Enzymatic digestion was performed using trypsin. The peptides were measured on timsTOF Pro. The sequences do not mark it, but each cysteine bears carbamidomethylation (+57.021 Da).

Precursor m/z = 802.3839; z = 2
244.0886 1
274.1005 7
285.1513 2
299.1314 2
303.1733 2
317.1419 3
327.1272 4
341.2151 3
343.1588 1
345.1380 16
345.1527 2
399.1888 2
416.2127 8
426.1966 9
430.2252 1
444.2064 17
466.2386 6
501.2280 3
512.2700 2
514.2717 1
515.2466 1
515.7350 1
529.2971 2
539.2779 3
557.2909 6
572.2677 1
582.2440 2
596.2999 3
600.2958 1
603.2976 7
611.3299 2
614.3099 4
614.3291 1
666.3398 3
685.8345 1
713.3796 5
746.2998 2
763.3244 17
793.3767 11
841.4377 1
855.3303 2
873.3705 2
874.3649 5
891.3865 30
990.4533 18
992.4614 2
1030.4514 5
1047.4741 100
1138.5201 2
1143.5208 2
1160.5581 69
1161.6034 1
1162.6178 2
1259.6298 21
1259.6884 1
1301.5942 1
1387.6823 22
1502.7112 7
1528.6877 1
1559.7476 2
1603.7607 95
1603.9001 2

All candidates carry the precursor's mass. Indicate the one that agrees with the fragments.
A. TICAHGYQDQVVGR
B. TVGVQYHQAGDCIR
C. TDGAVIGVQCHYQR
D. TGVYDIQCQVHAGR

Candidate C, TDGAVIGVQCHYQR. Per candidate, the matched b and y ions number 1 for A, 1 for B, 20 for C and 3 for D.

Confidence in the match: very high
Interpreted peaks: b3 274.10; y2 303.17; a4 317.14; b4-H2O 327.13; internal GAVI 341.22; internal DGAV 343.16; b4 345.14; a5 416.21; b5-H2O 426.20; b5 444.21; y3 466.24; a6 529.30; b6-H2O 539.28; b6 557.29; y9-NH3++ 572.27; b7-H2O 596.30; y4 603.30; b7 614.31; y12-NH3++ 685.83; b8 713.38; y5-NH3 746.30; y5 763.32; parent-H2O++ 793.38; b9 841.44; y6-NH3 874.36; y6 891.39; y7 990.45; y8-NH3 1030.45; y8 1047.47; b11 1138.52; y9-NH3 1143.52; y9 1160.56; y10 1259.63; b12 1301.59; y12 1387.68; y13 1502.71; parent 1603.76